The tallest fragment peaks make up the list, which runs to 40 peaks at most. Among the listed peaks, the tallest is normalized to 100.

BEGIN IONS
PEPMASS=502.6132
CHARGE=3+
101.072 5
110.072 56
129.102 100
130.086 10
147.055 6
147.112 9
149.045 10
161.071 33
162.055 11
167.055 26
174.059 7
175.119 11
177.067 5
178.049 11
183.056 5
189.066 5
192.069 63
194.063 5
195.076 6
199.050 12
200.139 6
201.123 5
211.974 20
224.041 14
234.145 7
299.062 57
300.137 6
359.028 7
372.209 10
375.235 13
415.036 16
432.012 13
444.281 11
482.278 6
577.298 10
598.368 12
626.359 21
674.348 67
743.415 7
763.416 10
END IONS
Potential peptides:
#1 RTGTPIHPMAPLSK [0.90]
Formula: C66H112N20O18S
Mass error: -0.4 ppm
Bonds covered: 5 of 13
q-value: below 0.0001
From protein: Gluconokinase (gntK, P12011)
Location: 123-136
Stretches of unproven order: R1-I6, P8-A10, P11-L12
Identified fragments: 147.112 -> y1, 234.145 -> y2, 444.281 -> y4, 743.415 -> y7, 372.209 -> y7^2+, 626.359 -> b6, 763.416 -> b7, 129.102 -> y1-18, 130.086 -> y1-17, 598.368 -> a6, 110.072 -> immonium H

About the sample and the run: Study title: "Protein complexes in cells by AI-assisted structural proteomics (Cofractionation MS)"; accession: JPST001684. Sample species: Bacillus subtilis subsp. subtilis str. 168. Conditions of this sample: strain: 168. Digestion enzyme: trypsin. Instrument | Q Exactive.